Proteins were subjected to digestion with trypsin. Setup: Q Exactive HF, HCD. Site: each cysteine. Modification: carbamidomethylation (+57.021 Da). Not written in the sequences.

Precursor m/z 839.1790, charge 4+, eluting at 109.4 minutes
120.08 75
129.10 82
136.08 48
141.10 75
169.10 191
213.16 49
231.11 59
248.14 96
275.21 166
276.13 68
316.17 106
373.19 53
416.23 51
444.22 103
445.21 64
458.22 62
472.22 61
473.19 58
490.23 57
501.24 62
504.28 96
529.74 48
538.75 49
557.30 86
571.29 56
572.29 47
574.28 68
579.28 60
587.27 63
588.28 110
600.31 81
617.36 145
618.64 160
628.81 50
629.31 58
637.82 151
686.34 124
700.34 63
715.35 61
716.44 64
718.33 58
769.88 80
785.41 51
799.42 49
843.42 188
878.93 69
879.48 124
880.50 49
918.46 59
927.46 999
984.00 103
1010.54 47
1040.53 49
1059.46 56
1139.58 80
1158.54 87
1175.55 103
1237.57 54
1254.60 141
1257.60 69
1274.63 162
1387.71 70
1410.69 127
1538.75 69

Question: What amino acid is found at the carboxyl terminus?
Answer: Lysine [K].

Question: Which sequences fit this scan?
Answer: QFDVVEKDDVVILPAFGAGVDEMYVLNDKK
Posterior probability: 0.99

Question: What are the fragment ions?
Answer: 120.08 [immonium F], 129.10 [y1-H2O], 136.08 [immonium Y], 141.10 [internal PA-CO], 169.10 [internal PA], 213.16 [internal VI], 248.14 [a2], 275.21 [y2], 276.13 [b2], 316.17 [internal PAF], 444.22 [internal PAFGA], 458.22 [internal KDDV], 472.22 [b4-H2O], 490.23 [b4], 501.24 [internal PAFGAG], 504.28 [y4], 529.74 [b9-H2O 2+], 538.75 [b9 2+], 571.29 [b5-H2O], 579.28 [b10-H2O 2+], 588.28 [b10 2+], 617.36 [y5], 618.64 [y17 3+], 628.81 [b11-H2O 2+], 629.31 [b11-H2O 2+ M+1], 637.82 [b11 2+], 700.34 [b6-H2O], 769.88 [y14 2+], 799.42 [b14 2+], 843.42 [y15 2+], 878.93 [y16 2+], 918.46 [y17-H2O 2+], 927.46 [y17 2+], 984.00 [y18 2+], 1010.54 [y8], 1040.53 [y19 2+], 1059.46 [b9-NH3], 1139.58 [y9], 1158.54 [b10-NH3], 1175.55 [b10], 1237.57 [y10-NH3], 1254.60 [y10], 1257.60 [b11-NH3], 1274.63 [b11], 1387.71 [b12], 1410.69 [y12], 1538.75 [y14]

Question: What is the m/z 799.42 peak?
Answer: At m/z 799.42: b14 2+, corresponding to the first 14 residues (QFDVVEKDDVVILP), charge 2+.